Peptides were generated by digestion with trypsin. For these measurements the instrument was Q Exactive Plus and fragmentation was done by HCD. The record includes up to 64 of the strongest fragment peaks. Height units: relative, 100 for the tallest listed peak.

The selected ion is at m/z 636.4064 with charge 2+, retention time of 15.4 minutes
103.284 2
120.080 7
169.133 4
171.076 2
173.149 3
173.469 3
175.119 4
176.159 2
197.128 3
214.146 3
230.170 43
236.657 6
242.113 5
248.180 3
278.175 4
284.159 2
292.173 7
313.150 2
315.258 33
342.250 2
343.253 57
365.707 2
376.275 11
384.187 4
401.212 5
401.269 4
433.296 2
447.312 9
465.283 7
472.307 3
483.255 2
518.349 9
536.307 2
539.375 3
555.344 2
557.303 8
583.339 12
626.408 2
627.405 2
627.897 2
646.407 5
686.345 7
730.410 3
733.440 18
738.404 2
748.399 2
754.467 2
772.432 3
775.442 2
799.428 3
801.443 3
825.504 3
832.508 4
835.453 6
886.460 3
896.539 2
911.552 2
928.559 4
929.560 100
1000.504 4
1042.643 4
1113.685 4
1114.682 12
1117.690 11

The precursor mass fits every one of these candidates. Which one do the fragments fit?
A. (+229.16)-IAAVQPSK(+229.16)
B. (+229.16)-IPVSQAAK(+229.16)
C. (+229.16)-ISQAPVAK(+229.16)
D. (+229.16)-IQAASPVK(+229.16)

B, namely (+229.16)-IPVSQAAK(+229.16).

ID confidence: 99%
Labelled peaks:
y7: 929.56
b1: 343.25
tag ion: 230.17
a1: 315.26
y5: 733.44
y1: 376.28
y3: 518.35
y2: 447.31
y7 2+: 465.28
y4: 646.41
y6: 832.51
int(PV-CO): 169.13
b3: 539.38
int(PV): 197.13
b6: 825.50
y7-H2O: 911.55
b7: 896.54
precursor-H2O 2+: 627.41
int(PVSQA): 483.26
precursor-NH3 2+: 627.90
b5: 754.47
b4: 626.41
int(PVS): 284.16